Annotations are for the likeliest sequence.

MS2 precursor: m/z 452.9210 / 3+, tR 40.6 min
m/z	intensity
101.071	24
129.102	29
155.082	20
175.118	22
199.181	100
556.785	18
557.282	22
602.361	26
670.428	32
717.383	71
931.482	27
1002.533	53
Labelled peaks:
175.118 → y1
602.361 → y5
717.383 → y6
931.482 → y8
556.785 → y10-18^2+
557.282 → y10-17^2+
199.181 → a2
101.071 → immonium Q
Top candidate: ILQADVDEVKAR [0.90]
Elemental formula: C58H101N17O20
Calculated mass: 1355.7409 Da
Precursor error: +0.2 ppm
Share of listed intensity explained: 70%
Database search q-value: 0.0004
Protein: DNA primase (dnaG, A0ACD4BBE6)
Order not shown by the fragments: I1-A4, D5-V6, E8-A11

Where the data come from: Derived from Microbacterium sp. Proteins separated briefly by SDS-PAGE, excised as polyacrylamide bands, trypsin-digested; peptides analysed by nanoLC-MS/MS on a Q Exactive HF with a 180-min gradient. Sample details: strain: Viu2A. Protease: trypsin. The peptides were measured on Q Exactive HF.